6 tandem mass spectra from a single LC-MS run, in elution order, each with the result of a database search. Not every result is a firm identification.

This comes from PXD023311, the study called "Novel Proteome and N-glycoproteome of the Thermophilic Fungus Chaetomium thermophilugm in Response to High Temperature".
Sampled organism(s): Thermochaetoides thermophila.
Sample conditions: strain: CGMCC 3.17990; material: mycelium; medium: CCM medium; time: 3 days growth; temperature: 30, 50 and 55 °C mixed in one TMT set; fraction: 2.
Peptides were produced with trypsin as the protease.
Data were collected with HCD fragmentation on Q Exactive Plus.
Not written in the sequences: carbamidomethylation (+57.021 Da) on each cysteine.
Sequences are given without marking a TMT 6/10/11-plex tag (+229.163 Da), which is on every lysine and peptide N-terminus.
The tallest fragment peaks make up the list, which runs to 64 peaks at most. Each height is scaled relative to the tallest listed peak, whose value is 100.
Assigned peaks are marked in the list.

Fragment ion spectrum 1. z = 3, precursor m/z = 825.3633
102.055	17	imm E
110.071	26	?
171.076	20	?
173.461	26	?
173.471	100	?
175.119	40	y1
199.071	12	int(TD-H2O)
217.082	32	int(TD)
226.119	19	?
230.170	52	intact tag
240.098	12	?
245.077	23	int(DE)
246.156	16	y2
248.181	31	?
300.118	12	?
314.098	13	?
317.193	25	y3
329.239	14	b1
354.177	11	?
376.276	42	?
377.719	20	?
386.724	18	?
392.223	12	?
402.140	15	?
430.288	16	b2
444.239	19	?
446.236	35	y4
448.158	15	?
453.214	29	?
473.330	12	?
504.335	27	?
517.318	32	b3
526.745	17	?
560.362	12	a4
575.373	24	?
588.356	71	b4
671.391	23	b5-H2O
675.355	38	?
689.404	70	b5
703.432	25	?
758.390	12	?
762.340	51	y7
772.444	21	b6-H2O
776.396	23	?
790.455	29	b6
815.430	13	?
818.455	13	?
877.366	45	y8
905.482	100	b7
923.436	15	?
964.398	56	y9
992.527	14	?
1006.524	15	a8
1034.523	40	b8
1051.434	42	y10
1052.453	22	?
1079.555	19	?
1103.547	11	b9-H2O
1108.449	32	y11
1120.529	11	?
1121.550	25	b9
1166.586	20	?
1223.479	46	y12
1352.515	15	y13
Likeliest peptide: VTSATTDESEN[Deamidated]GSSDSNDEAAR at M+1
Assignment confidence: strong
Molecular formula: C92[13C]4H154N27[15N]O48
Calculated mass: 2472.0575 Da
Intensity explained: 58%
Bonds covered: 19 of 21

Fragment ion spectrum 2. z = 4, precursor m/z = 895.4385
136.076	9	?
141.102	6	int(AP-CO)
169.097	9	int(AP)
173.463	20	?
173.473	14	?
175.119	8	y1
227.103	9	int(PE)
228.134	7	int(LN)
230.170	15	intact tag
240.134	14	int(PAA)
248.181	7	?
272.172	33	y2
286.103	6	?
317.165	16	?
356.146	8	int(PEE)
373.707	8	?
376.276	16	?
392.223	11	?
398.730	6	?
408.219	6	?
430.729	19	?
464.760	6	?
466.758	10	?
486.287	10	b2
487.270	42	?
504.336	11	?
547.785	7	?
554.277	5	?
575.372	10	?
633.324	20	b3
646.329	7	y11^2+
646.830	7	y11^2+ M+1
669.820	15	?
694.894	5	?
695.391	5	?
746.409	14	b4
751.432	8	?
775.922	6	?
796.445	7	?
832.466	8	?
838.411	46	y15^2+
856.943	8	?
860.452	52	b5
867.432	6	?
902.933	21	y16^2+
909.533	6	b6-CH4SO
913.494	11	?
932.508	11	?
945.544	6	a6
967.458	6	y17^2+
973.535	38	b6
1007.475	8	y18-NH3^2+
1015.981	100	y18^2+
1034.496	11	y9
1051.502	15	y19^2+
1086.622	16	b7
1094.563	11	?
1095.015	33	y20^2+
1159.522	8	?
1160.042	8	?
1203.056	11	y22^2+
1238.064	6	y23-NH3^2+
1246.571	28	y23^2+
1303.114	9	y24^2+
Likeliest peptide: QQM[Oxidation]LNIISSESAPEEPASETRPAAEQHEPR at M+1
Assignment confidence: very strong
Molecular formula: C146[13C]4H242N43[15N]O55S
Calculated mass: 3576.7317 Da
Intensity explained: 62%
Bonds covered: 17 of 29

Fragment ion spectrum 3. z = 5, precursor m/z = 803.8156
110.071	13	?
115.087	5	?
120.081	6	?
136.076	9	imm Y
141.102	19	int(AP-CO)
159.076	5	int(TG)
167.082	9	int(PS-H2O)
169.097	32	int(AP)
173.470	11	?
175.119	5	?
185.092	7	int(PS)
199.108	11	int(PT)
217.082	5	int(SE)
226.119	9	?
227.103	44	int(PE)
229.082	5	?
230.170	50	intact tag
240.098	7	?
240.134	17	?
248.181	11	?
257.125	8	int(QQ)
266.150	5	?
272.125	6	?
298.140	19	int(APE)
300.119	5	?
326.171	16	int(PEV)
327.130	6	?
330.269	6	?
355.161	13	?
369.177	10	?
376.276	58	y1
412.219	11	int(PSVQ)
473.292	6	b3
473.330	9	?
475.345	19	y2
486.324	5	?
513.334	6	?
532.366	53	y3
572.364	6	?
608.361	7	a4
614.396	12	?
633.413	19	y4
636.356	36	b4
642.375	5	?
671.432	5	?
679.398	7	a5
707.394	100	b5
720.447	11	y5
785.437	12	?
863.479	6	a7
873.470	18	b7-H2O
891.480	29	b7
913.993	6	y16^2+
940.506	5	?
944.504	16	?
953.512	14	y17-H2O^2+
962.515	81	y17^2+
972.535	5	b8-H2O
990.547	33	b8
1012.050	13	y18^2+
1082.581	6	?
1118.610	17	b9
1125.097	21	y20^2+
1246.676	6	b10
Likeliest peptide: VSGYAPSVQQSEETAPEVPTSTRPTSTTSSSTGVK at M+3
Assignment confidence: very strong
Molecular formula: C164[13C]8H281N43[15N]2O64
Calculated mass: 4011.0326 Da
Intensity explained: 78%
Bonds covered: 16 of 34

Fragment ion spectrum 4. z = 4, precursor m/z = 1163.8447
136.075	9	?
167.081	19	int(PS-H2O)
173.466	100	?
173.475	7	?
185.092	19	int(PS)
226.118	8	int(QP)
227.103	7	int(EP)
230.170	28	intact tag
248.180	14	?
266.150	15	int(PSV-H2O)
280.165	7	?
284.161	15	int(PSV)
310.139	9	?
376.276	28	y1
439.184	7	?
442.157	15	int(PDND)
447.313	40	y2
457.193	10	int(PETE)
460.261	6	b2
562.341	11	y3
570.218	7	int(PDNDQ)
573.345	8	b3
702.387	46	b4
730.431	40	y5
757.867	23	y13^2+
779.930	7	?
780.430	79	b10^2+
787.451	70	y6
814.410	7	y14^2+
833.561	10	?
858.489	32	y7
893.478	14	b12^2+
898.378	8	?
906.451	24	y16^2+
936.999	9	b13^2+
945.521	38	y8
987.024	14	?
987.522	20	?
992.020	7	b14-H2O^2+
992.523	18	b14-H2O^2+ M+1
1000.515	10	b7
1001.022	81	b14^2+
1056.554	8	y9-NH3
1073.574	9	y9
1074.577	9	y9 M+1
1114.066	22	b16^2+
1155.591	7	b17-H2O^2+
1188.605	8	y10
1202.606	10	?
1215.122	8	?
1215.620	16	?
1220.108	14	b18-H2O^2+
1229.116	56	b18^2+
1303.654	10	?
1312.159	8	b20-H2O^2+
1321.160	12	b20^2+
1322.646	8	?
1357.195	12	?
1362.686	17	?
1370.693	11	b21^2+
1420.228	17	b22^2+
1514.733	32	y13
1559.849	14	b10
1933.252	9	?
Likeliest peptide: ETIEPNSMAKPESQPETEPSVVPSLPDNDQSAGPADAK at M+2
Assignment confidence: very strong
Molecular formula: C190[13C]12H324N47[15N]3O72S
Calculated mass: 4649.3263 Da
Intensity explained: 76%
Bonds covered: 24 of 37

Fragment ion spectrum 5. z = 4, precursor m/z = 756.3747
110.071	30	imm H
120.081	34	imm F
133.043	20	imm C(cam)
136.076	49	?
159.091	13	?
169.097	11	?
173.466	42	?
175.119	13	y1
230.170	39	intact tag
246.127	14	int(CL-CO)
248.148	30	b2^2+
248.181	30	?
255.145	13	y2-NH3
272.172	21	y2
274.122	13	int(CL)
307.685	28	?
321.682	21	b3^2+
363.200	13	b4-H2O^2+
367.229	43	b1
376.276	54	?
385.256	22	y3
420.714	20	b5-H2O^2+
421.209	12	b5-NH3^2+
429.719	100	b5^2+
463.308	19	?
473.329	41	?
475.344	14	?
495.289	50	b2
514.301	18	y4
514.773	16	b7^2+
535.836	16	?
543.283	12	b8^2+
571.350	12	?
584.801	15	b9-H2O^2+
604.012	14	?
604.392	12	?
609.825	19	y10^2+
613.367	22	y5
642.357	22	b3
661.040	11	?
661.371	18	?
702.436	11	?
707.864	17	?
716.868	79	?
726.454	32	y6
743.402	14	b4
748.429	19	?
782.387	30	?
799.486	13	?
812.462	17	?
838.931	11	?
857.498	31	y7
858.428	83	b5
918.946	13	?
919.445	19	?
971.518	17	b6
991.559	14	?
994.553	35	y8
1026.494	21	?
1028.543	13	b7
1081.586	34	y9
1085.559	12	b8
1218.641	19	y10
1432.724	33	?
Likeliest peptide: HQFTDLGGTCLMPN[Deamidated]HSHMLVELPR at M+2
Assignment confidence: moderate
Other contenders: HQFTDLGGTCLMPNHSHMLVELPR at M+3 [very weak]
Deamidation and a 13C precursor both add about 1 Da.

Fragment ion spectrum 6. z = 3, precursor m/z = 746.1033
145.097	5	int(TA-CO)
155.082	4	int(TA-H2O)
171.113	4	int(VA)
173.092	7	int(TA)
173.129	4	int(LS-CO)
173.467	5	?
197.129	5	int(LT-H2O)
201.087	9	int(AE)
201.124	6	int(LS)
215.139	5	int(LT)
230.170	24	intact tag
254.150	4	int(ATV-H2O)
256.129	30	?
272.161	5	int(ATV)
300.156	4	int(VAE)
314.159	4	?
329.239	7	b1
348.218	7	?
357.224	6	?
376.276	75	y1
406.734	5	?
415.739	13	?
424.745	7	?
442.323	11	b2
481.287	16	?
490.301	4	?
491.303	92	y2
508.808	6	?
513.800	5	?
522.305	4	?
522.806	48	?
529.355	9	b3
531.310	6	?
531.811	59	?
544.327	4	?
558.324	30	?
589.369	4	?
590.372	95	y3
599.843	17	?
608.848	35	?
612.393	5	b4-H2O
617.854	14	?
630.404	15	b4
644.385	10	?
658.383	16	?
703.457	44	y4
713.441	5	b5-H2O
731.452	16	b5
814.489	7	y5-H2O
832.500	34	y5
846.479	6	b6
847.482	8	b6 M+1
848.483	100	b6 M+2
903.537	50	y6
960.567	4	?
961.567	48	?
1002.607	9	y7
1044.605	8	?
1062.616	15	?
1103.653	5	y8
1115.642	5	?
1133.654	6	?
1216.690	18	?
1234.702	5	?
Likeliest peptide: VLSTTN[Deamidated]LTATVAELVDK at M+2
Assignment confidence: strong
Molecular formula: C93[13C]8H174N20[15N]2O33
Calculated mass: 2233.2823 Da
Intensity explained: 59%
Bonds covered: 14 of 16